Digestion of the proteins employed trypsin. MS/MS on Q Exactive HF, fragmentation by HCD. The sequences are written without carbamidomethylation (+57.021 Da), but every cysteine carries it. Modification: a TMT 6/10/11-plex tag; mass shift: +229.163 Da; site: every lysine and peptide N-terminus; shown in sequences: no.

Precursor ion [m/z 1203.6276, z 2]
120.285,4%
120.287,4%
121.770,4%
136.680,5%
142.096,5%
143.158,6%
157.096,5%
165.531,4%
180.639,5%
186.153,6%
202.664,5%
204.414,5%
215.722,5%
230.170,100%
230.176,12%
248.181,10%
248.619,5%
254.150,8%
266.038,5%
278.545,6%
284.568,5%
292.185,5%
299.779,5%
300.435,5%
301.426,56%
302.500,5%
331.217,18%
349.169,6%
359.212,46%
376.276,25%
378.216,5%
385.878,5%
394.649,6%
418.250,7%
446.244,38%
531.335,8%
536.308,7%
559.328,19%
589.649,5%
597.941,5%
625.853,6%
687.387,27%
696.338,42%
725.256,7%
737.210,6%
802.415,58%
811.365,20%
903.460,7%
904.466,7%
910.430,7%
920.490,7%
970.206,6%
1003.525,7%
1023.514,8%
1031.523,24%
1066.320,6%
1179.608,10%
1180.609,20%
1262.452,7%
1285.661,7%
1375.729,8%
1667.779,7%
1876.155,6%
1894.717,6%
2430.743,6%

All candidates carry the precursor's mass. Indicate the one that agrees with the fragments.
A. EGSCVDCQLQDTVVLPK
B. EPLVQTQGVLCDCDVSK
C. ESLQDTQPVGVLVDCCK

Best fit: C

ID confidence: near certain, 99%
Ions assigned:
230.170: whole tag
802.415: b5
359.212: b1
696.338: y3
446.244: b2
687.387: b4
376.276: y1
1031.523: b7
811.365: y4
559.328: b3
331.217: a1
1179.608: y8
1023.514: y6
531.335: a3
1375.729: y10
254.150: internal-PVG
904.466: b6 iso1
418.250: a2
910.430: y5
1003.525: a7
903.460: b6
536.308: y2
157.096: internal-VG